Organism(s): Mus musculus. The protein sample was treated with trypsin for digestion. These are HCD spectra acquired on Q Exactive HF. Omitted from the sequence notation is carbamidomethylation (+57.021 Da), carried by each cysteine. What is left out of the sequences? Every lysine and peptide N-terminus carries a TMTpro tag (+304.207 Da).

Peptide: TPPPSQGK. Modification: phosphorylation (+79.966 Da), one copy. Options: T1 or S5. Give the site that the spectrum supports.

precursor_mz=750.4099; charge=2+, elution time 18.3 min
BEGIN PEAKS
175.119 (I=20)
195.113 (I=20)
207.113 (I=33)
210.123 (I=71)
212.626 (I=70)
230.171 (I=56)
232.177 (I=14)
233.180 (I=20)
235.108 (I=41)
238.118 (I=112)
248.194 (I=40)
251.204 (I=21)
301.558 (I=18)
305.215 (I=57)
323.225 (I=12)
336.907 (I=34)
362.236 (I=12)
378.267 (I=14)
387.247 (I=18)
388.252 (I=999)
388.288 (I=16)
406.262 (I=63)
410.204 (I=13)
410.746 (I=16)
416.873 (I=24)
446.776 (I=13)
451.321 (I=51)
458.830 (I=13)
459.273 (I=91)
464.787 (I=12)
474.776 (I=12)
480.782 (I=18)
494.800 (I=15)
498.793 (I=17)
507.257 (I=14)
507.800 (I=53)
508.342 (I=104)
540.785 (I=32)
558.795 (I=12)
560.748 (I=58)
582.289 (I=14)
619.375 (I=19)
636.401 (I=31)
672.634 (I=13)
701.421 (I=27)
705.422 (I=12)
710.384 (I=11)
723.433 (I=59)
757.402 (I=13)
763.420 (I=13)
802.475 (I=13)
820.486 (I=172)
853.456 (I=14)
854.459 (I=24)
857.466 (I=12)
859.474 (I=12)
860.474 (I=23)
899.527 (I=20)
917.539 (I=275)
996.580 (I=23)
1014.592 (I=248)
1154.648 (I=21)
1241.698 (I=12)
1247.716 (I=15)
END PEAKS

Compatible with y5 at 820.486, y6 at 917.539 and y7 at 1014.592: T1. Not compatible: S5. Position of the modification: T1. Written out: T[+79.9663]PPPSQGK.

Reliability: 99%
Ion assignments:
ion	m/z
y1	451.321
y2	508.342
y3	636.401
y4	723.433
y5	820.486
y5^2	410.746
y6	917.539
y6^2	459.273
y7	1014.592
y7^2	507.800
y3-NH3	619.375
y4-H2O	705.422
y5-H2O	802.475
y6-H2O	899.527
y7-H2O	996.580
y7-H2O^2	498.793
prec-H3PO4^2	701.421
PPSQ internal	410.204
PPPSQ internal	507.257
tag ion	305.215